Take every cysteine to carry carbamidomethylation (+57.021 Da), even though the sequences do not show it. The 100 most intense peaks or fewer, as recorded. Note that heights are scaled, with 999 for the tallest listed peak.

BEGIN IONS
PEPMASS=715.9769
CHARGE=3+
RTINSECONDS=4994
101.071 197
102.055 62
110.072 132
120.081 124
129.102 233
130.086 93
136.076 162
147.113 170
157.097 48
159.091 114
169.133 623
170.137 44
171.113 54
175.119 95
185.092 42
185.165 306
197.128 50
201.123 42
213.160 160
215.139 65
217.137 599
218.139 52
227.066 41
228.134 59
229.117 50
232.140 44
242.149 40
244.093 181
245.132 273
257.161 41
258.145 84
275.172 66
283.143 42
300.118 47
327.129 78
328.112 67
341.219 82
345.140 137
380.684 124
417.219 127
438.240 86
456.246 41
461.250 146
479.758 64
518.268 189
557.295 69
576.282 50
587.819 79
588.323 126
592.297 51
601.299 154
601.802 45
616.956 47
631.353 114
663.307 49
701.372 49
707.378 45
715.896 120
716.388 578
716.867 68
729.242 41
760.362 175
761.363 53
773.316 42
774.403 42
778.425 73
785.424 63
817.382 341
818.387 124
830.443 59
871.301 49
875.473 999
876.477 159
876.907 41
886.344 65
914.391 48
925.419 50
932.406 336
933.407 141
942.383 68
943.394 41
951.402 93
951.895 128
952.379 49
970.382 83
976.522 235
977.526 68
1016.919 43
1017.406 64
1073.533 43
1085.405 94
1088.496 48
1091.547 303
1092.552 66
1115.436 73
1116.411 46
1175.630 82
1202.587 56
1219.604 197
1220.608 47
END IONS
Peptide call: LMLQDHCCGVN[+0.9840]GPSDWQK
Match confidence: secure, 99%
Modified residues: deamidation on N11
Share of listed intensity explained: 35%
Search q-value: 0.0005
Protein: Uroplakin-1b (Upk1b, Q9Z2C6)
Protein positions: 153-170
Peak labels:
| m/z | ion |
|---|---|
| 147.113 | y(1)+ |
| 275.172 | y(2)+ |
| 461.250 | y(3)+ |
| 576.282 | y(4)+ |
| 663.307 | y(5)+ |
| 760.362 | y(6)+ |
| 380.684 | y(6)++ |
| 817.382 | y(7)+ |
| 932.406 | y(8)+ |
| 1088.496 | y(10)+ |
| 773.316 | y(13)++ |
| 951.402 | y(16)++ |
| 1016.919 | y(17)++ |
| 245.132 | b(2)+ |
| 601.299 | b(5)+ |
| 1115.436 | b(9)+ |
| 129.102 | y(1)-H2O+ |
| 130.086 | y(1)-NH3+ |
| 257.161 | y(2)-H2O+ |
| 258.145 | y(2)-NH3+ |
| 914.391 | y(8)-H2O+ |
| 886.344 | y(15)-NH3++ |
| 942.383 | y(16)-H2O++ |
| 217.137 | a(2)+ |
| 300.118 | internal PSD |
| 101.071 | imm Q |
| 110.072 | imm H |
| 159.091 | imm W |
| 218.139 | a(2)+ isotope |
| 761.363 | y(6)+ isotope |
| 818.387 | y(7)+ isotope |
| 933.407 | y(8)+ isotope |

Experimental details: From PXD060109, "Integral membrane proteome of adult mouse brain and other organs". The biological material was derived from Mus musculus. The sample: genotype: wild type; material: bladder; extract: integral membrane fraction (carbonate-extracted); time: adult. The proteins were cleaved with trypsin.